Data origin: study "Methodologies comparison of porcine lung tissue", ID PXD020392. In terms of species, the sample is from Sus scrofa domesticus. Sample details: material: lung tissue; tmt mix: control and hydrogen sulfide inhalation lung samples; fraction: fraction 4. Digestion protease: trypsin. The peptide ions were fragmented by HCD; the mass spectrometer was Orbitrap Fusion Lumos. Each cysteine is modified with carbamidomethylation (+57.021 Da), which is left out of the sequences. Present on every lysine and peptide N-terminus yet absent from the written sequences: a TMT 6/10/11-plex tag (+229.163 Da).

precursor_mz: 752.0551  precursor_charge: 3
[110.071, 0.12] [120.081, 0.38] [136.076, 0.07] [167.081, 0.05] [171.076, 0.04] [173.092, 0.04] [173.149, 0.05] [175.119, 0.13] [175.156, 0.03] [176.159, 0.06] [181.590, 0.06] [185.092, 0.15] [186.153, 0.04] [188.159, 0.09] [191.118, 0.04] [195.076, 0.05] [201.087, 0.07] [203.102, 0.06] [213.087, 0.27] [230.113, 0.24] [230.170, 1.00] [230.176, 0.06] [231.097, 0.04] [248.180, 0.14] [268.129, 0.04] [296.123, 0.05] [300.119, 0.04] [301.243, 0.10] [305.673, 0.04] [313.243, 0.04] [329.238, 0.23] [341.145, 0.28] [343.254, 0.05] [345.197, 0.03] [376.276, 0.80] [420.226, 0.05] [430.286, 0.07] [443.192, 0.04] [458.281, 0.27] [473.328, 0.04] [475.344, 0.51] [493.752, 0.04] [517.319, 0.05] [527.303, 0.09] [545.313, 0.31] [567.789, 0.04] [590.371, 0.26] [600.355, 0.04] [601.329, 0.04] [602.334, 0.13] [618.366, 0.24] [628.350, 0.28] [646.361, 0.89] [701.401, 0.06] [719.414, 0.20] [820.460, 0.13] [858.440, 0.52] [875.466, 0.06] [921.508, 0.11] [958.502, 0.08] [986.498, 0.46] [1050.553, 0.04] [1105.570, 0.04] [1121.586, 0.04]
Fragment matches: y1+ 376.276, y2+ 475.344, y3+ 590.371, y4+ 719.414, y5+ 820.460, y6+ 921.508, y7+ 1050.553, y8+ 1121.586, b1+ 329.238, b2+ 458.281, b3+ 545.313, b4+ 646.361, b6+ 858.440, b7+ 986.498, y4-H2O+ 701.401, b3-H2O+ 527.303, b4-H2O+ 628.350, a1+ 301.243, a2+ 430.286, a3+ 517.319, a4+ 618.366, a7+ 958.502, int AE-CO 173.092, int PD-CO 185.092, int AE 201.087, int TT 203.102, int PD 213.087, int ET 231.097, int PDQ 341.145, Imm-F 120.081, tag ion 230.170
Possible identities:
#1 VESTPDQFAETTEDVK (99%)
PTMs: only the fixed ones
Formula: C92[13C]8H158N20[15N]2O36
Calculated monoisotopic mass: 2253.1418 Da
Intensity explained: 80%
Measured neutral mass: 2253.143 Da
Order taken from the database: P5-D6